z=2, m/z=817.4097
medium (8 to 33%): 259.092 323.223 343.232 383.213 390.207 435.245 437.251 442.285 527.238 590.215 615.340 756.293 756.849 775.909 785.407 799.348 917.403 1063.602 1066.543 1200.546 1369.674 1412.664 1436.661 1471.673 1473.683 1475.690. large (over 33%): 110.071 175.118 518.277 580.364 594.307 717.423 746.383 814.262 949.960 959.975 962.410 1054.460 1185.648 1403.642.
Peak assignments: none
Proposed peptide: unassigned

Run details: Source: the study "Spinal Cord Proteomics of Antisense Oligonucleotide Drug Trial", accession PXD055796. Taxon: Homo sapiens. Experimental condition: run type: fraction series; material: spinal cord tissue; extract: high-pH reversed-phase peptide fraction; fraction: 62. The proteins had been digested by trypsin. Data were collected with HCD fragmentation on Orbitrap Astral.